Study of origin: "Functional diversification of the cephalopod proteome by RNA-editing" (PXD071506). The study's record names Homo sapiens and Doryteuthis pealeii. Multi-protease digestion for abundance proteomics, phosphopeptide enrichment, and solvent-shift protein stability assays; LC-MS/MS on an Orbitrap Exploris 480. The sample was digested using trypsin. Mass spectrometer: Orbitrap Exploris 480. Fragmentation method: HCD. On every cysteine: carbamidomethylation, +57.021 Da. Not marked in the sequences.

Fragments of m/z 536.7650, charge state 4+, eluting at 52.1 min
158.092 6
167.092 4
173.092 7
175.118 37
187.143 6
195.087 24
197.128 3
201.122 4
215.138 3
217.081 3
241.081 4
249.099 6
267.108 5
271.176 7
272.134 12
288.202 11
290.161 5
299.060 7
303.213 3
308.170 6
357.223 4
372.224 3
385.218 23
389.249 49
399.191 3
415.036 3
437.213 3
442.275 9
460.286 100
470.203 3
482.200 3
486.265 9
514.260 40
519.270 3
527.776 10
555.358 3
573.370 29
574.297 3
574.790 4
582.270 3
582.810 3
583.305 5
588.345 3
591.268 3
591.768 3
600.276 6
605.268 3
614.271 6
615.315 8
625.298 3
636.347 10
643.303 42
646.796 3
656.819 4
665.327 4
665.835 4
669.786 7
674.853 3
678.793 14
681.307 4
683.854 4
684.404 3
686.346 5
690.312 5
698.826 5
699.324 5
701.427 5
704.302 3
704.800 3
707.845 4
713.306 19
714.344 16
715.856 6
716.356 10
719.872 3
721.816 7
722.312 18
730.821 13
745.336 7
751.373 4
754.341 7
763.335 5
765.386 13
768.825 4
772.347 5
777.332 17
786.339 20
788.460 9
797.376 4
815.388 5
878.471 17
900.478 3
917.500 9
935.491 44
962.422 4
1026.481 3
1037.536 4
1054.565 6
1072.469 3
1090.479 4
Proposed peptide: RDLEEATM(+15.99)QHESQIATLR, secure
Calculated monoisotopic mass: 2143.0328 Da; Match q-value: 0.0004; Order taken from the database: R1-D2
Marked peaks: 158.092 y1-NH3+ | 173.092 AT internal | 175.118 y1+ | 187.143 TL-CO internal | 197.128 TL-H2O internal | 215.138 TL internal | 217.081 ES internal | 249.099 HE-H2O internal | 267.108 HE internal | 271.176 y2-NH3+ | 272.134 b2+ | 288.202 y2+ | 357.223 a3+ | 372.224 y3-NH3+ | 385.218 b3+ | 389.249 y3+ | 399.191 b7-H2O++ | 442.275 y4-H2O+ | 460.286 y4+ | 482.200 QHES internal | 486.265 a4+ | 514.260 b4+ | 519.270 y9-NH3++ | 555.358 y5-H2O+ | 573.370 y5+ | 582.810 y10-H2O++ | 583.305 y10-NH3++ | 605.268 b10-H2O++ | 614.271 b10++ | 625.298 b5-H2O+ | 643.303 b5+ | 656.819 y11-NH3++ | 665.327 y11++ | 665.835 y11++ 13C | 669.786 b11-H2O++ | 678.793 b11++ | 683.854 y12-CH4SO++ | 684.404 y6-NH3+ | 686.346 a6+ | 701.427 y6+ | 713.306 b12-H2O++ | 714.344 b6+ | 715.856 y12++ | 716.356 y12++ 13C | 722.312 b12++ | 751.373 y13++ | 777.332 b13-H2O++ | 786.339 b13++ | 788.460 y7+ | 797.376 b7-H2O+ | 815.388 b7+ | 900.478 y8-NH3+ | 917.500 y8+ | 962.422 b8+ | 1026.481 b9-CH4SO+ | 1037.536 y9-NH3+ | 1054.565 y9+ | 1072.469 b9-H2O+ | 1090.479 b9+